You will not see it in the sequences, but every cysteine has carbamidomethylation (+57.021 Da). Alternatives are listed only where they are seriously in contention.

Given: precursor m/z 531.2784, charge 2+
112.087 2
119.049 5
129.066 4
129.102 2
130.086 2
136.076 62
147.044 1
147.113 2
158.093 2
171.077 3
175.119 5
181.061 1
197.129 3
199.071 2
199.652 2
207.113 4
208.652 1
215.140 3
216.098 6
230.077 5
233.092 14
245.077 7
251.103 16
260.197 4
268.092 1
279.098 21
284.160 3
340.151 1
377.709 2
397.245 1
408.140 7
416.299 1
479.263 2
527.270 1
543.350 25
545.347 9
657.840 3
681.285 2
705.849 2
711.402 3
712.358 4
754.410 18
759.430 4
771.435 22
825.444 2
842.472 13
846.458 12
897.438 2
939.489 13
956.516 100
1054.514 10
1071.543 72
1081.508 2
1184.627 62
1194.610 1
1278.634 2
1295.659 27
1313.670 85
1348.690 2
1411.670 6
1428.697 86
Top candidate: TNSTDPSVLK
Match confidence: fairly high, 90%
Runners-up: -
Modified residues: none
Formula: C44H76N12O18
Calculated mass: 1060.5401 Da
Error: +2.1 ppm
Observed mass: 1060.542 Da
Order not shown by the fragments: T1-N2, T4-D5, P6-V8
Peak identities:
y5: 543.35
y8: 846.46
b2: 216.10
y2: 260.20
y7: 759.43
b2-NH3: 199.07
y1: 147.11
b9-H2O: 897.44
y1-NH3: 130.09
y1-H2O: 129.10

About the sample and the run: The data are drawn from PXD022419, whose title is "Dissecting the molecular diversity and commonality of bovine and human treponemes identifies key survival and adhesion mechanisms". Sample conditions: organism: Treponema phagedenis; material: cell pellet. Proteolysis was carried out with trypsin. Spectra were acquired on Q Exactive.